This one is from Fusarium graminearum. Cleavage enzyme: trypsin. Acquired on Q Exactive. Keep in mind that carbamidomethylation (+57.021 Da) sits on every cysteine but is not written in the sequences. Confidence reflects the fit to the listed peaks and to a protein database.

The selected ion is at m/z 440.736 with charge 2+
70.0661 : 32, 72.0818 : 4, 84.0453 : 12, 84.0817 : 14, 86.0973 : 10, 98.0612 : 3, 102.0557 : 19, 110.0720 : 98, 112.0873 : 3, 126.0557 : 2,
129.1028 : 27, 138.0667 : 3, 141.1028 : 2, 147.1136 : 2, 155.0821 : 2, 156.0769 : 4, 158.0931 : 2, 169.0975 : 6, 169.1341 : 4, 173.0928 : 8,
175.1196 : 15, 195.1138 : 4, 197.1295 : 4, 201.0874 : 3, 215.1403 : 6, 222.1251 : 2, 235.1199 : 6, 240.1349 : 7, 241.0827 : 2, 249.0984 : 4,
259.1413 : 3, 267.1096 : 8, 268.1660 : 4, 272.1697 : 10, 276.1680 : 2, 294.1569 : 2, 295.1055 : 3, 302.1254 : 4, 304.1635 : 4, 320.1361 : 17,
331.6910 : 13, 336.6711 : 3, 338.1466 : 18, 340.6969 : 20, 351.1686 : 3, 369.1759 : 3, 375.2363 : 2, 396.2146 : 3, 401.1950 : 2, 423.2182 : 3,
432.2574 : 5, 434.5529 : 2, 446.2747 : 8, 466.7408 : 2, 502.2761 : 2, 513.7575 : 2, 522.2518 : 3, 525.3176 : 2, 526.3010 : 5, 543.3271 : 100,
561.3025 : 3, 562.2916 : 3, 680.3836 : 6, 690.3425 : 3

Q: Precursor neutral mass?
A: 879.457 Da, found by subtracting 1.00728 from the m/z and multiplying the difference by 2.

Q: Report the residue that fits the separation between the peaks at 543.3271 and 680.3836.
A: A gap of 137.0565 fits histidine (H), residue mass 137.0589.

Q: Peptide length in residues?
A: 8 amino acid residues.

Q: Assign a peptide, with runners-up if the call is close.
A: AEHPAVTR
Est. probability: 99%

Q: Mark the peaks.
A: 70.07 immonium P | 72.08 immonium V | 84.05 immonium E-H2O | 102.06 immonium E | 110.07 immonium H | 112.09 immonium R-NH3 | 141.10 internal PA-CO | 158.09 y1-NH3 | 169.10 internal PA | 173.09 a2 | 175.12 y1 | 201.09 b2 | 235.12 internal HP | 249.10 internal EH-H2O | 259.14 y2-NH3 | 267.11 internal EH | 268.17 internal PAV | 272.17 y5++ | 276.17 y2 | 320.14 b3-H2O | 331.69 y6-H2O++ | 338.15 b3 | 340.70 y6++ | 375.24 y3 | 396.21 y7-H2O++ | 446.27 y4 | 525.32 y5-H2O | 526.30 y5-NH3 | 543.33 y5 | 680.38 y6

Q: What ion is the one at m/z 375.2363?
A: The peak at m/z 375.2363 belongs to y3, i.e. the last 3 residues (VTR), charge 1+.